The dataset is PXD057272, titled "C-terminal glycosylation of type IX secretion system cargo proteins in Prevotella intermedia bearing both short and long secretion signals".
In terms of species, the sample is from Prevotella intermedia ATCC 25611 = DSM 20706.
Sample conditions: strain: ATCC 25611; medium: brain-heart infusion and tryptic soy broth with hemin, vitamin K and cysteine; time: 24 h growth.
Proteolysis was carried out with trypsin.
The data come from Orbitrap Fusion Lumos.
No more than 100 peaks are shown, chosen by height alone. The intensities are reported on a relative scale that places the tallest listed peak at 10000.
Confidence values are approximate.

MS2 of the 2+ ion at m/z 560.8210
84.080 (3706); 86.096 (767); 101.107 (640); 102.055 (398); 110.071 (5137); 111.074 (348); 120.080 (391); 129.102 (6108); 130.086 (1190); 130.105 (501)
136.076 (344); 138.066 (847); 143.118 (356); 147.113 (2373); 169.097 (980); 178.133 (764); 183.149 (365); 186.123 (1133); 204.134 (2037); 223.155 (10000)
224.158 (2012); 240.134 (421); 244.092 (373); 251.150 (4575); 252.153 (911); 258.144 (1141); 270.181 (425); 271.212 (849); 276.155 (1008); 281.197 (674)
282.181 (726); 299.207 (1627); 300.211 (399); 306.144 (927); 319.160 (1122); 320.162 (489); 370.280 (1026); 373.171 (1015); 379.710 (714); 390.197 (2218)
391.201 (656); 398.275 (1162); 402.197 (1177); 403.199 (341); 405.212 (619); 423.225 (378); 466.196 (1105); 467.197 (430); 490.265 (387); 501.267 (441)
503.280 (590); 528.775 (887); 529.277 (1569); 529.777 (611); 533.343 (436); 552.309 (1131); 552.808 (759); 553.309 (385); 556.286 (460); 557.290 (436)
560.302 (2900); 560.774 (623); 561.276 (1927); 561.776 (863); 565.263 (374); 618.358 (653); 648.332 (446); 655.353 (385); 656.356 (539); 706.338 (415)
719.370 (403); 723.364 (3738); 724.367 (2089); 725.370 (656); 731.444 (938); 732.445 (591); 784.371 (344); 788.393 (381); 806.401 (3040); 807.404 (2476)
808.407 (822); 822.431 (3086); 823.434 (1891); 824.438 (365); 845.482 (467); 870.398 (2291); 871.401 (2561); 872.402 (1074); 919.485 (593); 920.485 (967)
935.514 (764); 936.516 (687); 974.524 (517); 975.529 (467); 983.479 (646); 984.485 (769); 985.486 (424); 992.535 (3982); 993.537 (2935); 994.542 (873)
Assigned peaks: [(84.080, "immonium K-NH3"), (86.096, "immonium L/I"), (101.107, "a1+"), (102.055, "immonium E"), (129.102, "y1-H2O+"), (130.086, "y1-NH3+"), (130.105, "y1-H2O+ 13C"), (136.076, "immonium Y"), (147.113, "y1+"), (169.097, "b2-NH3+"), (186.123, "b2+"), (258.144, "y2-H2O+"), (270.181, "int(GIV)"), (271.212, "a3+"), (276.155, "y2+"), (281.197, "b3-H2O+"), (282.181, "b3-NH3+"), (299.207, "b3+"), (300.211, "b3+ 13C"), (320.162, "int(VYG)"), (370.280, "a4+"), (373.171, "y3-NH3+"), (390.197, "y3+"), (391.201, "y3+ 13C"), (398.275, "b4+"), (503.280, "y4+"), (552.309, "precursor-NH3++"), (552.808, "precursor-NH3++ 13C"), (553.309, "precursor-NH3++ 13C2"), (618.358, "b6+"), (706.338, "y6-NH3+"), (723.364, "y6+"), (724.367, "y6+ 13C"), (725.370, "y6+ 13C2"), (731.444, "b7+"), (732.445, "b7+ 13C"), (822.431, "y7+"), (823.434, "y7+ 13C"), (824.438, "y7+ 13C2"), (845.482, "b8+"), (935.514, "y8+"), (936.516, "y8+ 13C"), (974.524, "b9+"), (975.529, "b9+ 13C"), (992.535, "y9+"), (993.537, "y9+ 13C"), (994.542, "y9+ 13C2")]
Best match: KGIVYGINEK
Conf.: firm, 99%
Precursor error: -1.2 ppm
Matched intensity: 48%
Backbone bonds with an ion: 8 of 9
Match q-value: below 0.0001
Observed mass: 1119.627 Da
Likely co-fragmented peptide: HISAFVM[Oxidation]DGK, charge 2, m/z 560.78; its peaks: y2+ 204.134, b2+ 251.150, y3+ 319.160, y4+ 466.196, b5+ 556.286, y5+ 565.263, b6+ 655.353, y8+ 870.398, y9+ 983.479